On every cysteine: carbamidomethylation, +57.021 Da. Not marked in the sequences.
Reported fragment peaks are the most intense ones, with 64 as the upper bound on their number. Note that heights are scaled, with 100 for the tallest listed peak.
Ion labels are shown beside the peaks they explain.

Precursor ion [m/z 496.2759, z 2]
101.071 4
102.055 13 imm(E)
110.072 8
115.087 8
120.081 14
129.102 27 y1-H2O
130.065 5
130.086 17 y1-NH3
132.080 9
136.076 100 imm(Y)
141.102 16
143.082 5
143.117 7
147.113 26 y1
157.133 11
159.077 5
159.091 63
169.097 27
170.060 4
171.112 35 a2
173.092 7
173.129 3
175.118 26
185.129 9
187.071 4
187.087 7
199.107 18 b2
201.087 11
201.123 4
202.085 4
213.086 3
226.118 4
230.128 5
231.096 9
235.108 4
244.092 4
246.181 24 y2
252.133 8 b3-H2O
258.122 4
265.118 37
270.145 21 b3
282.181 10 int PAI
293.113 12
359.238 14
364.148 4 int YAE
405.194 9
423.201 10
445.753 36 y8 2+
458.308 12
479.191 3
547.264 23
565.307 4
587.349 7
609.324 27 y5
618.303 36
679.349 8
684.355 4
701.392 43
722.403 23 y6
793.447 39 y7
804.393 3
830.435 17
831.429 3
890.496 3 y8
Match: TPAIYAEVK (99%)
Modified residues: none
Calculated monoisotopic mass: 990.5386 Da
Intensity explained: 45%
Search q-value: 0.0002
Precursor neutral mass: 990.537 Da

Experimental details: Protease used: trypsin. The spectra come from Q Exactive HF, and fragmentation was by HCD.